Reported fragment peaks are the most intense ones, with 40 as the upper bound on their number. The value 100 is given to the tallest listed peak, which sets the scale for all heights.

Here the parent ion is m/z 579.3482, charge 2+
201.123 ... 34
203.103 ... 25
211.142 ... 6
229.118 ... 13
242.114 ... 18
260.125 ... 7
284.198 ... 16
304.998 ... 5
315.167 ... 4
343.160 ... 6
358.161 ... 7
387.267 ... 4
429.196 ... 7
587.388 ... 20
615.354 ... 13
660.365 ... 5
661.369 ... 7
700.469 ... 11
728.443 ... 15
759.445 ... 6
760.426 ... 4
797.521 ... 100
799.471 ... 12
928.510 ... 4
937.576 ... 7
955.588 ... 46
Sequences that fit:
#1 TTGTPISILVR - near certain
PTMs: none | Theoretical neutral mass: 1156.6816 Da | Matched intensity: 71% | Bond coverage: 6 of 10 | Source protein: Chorismate synthase (aroC, B1XIM6) | Location: 75-85 | Measured neutral mass: 1156.682 Da | Residues the ladder does not order: S7-I8, L9-R11
Fragment matches:
201.123 ... 34 IS internal
203.103 ... 25 b2
211.142 ... 6 PI internal
229.118 ... 13 none
242.114 ... 18 b3-H2O
260.125 ... 7 b3
284.198 ... 16 none
304.998 ... 5 none
315.167 ... 4 none
343.160 ... 6 b4-H2O
358.161 ... 7 none
387.267 ... 4 y3
429.196 ... 7 none
587.388 ... 20 y5
615.354 ... 13 none
660.365 ... 5 none
661.369 ... 7 none
700.469 ... 11 y6
728.443 ... 15 none
759.445 ... 6 none
760.426 ... 4 none
797.521 ... 100 y7
799.471 ... 12 none
928.510 ... 4 none
937.576 ... 7 y9-H2O
955.588 ... 46 y9

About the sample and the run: Organisms in this study: Synechococcus sp. and Picosynechococcus sp. PCC 7002. APEX2 proximity labelling was used to map the thylakoid lumen proteome of the cyanobacterium Synechococcus sp. PCC 7002. Biotinylated proteins from cells expressing lumen-targeted PsbU-APEX2 were compared with those from cells expressing cytoplasmic GFP-APEX2 (two independent samples each) by label-free proteomics. Recorded for this sample: strain: PCC 7002; material: cells; medium: A+ medium, 37 °C, continuous light; treatment: biotin-phenol 2.5 mM 30 min then H2O2 10 mM 1 min (APEX2 labelling); extract: streptavidin enrichment of biotinylated proteins, on-bead trypsin digest. The peptides result from digestion with trypsin. Tandem mass spectra were obtained on Q Exactive HF-X. The peak lists were processed by MaxQuant, which moves fragments of known charge to their 1+ m/z.